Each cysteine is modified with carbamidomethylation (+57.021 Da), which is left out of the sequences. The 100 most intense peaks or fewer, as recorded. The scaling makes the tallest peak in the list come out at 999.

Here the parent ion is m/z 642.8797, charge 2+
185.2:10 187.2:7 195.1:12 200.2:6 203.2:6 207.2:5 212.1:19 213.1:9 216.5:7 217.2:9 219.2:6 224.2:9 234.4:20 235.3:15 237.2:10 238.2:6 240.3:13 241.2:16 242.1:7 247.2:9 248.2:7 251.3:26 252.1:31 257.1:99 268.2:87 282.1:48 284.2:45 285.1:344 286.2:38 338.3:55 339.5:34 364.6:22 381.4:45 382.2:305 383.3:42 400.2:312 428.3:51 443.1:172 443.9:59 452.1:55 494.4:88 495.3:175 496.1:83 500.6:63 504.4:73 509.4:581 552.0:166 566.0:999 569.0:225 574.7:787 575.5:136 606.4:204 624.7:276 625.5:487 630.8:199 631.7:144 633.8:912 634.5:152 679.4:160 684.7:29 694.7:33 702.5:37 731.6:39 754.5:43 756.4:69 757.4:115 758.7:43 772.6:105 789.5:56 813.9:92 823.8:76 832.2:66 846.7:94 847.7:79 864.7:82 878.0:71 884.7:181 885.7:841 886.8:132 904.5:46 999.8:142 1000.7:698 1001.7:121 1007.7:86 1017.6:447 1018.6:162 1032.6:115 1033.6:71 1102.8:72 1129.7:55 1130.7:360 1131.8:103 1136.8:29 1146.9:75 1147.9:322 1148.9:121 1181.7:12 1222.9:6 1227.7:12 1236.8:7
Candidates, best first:
1. HFDLR[Label:13C(6)15N(4)]PAGIIK[Label:13C(6)15N(2)], probability 99%
Elemental formula: C47[13C]12H95N11[15N]6O14
Precursor mass error: -1.6 ppm
Share of listed intensity explained: 64%
From protein: S-adenosylmethionine synthase (metK, A6QHX0)
Protein positions: 346-356
Protein's organism: Staphylococcus aureus
Fragment annotation:
y2-NH3	251.3
a2	257.1
y2	268.2
b2	285.1
y3	381.4
b3-H2O	382.2
b3	400.2
b4-H2O	495.3
y5	509.4
b10++	566.0
y10++	574.7
y6	606.4
p-H2O++	633.8
b5	679.4
y7-H2O	754.5
y7	772.6
y8	885.7
y8 isotope	886.8
b8	904.5
y9	1000.7
y9 isotope	1001.7
b9	1017.6
b9 isotope	1018.6
y10-H2O	1129.7
b10	1130.7
b10 isotope	1131.8
y10	1147.9
y10 isotope	1148.9

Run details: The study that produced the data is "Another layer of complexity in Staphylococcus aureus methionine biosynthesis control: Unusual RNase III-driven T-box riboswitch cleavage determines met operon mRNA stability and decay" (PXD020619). The sample under study is from Staphylococcus aureus subsp. aureus str. Newman. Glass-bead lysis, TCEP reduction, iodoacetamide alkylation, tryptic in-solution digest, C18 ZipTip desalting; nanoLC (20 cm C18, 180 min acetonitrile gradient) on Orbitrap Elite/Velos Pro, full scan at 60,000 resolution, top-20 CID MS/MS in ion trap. Experimental condition: strain: Newman; material: cells; medium: chemically defined medium without methionine; treatment: methionine addition after methionine deprivation; dose: 10 mM methionine. The proteins were cleaved with trypsin. Fragment tolerance: 0.5 m/z.